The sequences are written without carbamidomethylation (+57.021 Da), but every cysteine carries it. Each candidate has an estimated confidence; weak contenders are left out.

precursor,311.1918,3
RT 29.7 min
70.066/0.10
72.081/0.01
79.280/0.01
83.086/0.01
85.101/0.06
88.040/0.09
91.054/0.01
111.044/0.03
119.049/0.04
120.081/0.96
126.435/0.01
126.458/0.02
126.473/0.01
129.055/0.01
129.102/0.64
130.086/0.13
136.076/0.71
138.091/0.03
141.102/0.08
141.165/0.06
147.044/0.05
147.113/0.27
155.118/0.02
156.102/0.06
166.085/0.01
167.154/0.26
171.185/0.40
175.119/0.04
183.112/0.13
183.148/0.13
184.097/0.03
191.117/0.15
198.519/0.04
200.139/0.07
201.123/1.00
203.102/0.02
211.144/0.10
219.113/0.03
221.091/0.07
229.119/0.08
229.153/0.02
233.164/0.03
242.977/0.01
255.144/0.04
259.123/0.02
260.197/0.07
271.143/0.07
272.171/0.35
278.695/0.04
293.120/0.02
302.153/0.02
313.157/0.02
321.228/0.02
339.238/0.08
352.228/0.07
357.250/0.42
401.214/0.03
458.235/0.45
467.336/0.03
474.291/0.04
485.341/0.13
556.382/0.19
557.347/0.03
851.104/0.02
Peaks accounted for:
147.113  y1 +K
260.197  y2 +I
357.250  y3 +P
485.341  y4 +K
556.382  y5 +A
278.695  y5²⁺
352.228  y6²⁺ +F
229.119  b2 +DL
129.102  y1-H2O
130.086  y1-NH3
339.238  y3-H2O
467.336  y4-H2O
88.040  a1
201.123  a2
183.148  internal PI-CO
191.117  internal FA-CO
200.139  internal AK
211.144  internal PI
219.113  internal FA
70.066  imm(P)
120.081  imm(F)
Candidate: DLFAKPIK, probability 0.99
Chemical formula: C45H74N10O11 | Precursor mass error: -0.3 ppm | Share of listed intensity explained: 58% | Backbone bonds with an ion: 6 of 7 | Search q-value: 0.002 | Species: Sordaria macrospora | Precursor neutral mass: 930.554 Da | Cleavage: one end was not made by the enzyme | Stretches of unproven order: D1-L2

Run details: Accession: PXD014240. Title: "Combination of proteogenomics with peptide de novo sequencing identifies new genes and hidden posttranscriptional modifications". Derived from Sordaria macrospora. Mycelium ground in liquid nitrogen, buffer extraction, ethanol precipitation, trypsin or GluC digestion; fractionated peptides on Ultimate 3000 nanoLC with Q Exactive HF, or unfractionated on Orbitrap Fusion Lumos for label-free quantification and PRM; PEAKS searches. Sample conditions: strain: R19027 (wild type); genotype: wild type; genome: PRJNA391581; material: mycelium; time: 7 days; medium: BMM liquid medium; method: trypsin digestion, pH 8. The proteins underwent trypsin digestion.